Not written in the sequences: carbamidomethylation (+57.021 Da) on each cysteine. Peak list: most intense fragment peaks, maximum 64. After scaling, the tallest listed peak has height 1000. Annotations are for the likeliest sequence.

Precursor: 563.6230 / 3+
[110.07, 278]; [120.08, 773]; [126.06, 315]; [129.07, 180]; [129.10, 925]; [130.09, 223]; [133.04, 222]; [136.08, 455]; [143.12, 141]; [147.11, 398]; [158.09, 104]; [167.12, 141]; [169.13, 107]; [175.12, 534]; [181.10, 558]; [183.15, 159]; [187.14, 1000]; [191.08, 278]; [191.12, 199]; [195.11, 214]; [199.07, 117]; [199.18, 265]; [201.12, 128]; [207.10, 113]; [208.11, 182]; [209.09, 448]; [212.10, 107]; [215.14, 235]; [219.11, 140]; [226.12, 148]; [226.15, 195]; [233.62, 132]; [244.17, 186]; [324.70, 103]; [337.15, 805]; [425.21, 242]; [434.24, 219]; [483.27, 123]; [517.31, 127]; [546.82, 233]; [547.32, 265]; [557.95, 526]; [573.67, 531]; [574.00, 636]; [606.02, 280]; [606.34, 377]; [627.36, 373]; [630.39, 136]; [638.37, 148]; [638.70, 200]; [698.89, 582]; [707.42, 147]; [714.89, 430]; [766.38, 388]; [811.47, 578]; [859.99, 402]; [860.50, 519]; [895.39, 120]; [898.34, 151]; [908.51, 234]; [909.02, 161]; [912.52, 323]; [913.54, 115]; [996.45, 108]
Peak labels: no ion series assigned
Match: unassigned
Neutral mass: 1687.847 Da

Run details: Species of origin: Homo sapiens. The study asks which proteins glioblastoma cells secrete under hypoxia in a PERK-dependent way. Conditioned serum-free media from LN308 cells were collected after 72 h under hypoxia or normoxia, with or without the PERK inhibitor GSK2606414, and analysed by label-free shotgun proteomics. The sample: strain: LN308 glioblastoma cell line; material: conditioned medium (secretome); medium: serum-free DMEM; extract: ethanol-precipitated proteins, tryptic digest. Digest: trypsin. Instrument: Q Exactive, HCD.